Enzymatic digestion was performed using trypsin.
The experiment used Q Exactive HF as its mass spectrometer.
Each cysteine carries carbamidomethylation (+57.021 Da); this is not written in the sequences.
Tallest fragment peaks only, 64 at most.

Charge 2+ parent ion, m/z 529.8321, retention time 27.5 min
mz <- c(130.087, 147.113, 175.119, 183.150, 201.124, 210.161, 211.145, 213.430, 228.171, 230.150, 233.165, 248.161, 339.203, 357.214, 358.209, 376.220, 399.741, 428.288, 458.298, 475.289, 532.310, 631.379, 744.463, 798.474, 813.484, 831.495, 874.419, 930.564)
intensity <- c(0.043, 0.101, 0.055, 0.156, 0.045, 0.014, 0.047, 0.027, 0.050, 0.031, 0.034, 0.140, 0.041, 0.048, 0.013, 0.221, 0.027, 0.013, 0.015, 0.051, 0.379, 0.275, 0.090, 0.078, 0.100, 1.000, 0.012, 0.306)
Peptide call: VKSILQKN[Deamidated]K
Posterior probability: 0.50
Also possible: VKSILQ[Deamidated]KNK (prob. 0.45)
Annotated peaks, taking the likeliest candidate:
y1: 147.113
y5: 631.379
y6: 744.463
y7: 831.495
b2: 228.171
b4: 428.288
y1-NH3: 130.087
y7-H2O: 813.484
b2-H2O: 210.161
b2-NH3: 211.145
SI internal: 201.124